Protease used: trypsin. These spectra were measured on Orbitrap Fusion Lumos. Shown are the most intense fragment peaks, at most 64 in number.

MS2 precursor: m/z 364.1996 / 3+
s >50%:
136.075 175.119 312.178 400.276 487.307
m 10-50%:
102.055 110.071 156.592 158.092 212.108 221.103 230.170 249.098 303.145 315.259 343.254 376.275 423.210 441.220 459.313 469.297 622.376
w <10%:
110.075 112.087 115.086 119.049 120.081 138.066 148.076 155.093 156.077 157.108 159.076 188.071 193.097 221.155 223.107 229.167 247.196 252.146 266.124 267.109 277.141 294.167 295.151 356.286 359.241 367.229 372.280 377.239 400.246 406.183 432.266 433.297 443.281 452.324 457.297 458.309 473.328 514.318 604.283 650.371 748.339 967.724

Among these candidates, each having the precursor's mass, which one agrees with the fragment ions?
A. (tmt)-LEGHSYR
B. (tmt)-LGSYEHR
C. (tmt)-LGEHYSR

B - (tmt)-LGSYEHR. The b and y ion matches total 3 for A, 10 for B and 4 for C.

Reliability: 99%
Fragment matches: 175.119 [y1], 312.178 [y2], 156.592 [y2^2], 441.220 [y3], 604.283 [y4], 748.339 [y6], 343.254 [b1], 400.276 [b2], 487.307 [b3], 650.371 [b4], 157.108 [y1-H2O], 158.092 [y1-NH3], 294.167 [y2-H2O], 295.151 [y2-NH3], 423.210 [y3-H2O], 212.108 [y3-H2O^2], 469.297 [b3-H2O], 315.259 [a1], 372.280 [a2], 459.313 [a3], 622.376 [a4], 249.098 [internal EH-H2O], 267.109 [internal EH], 102.055 [immonium E], 110.071 [immonium H], 112.087 [immonium R-NH3], 136.075 [immonium Y], 230.170 [whole tag]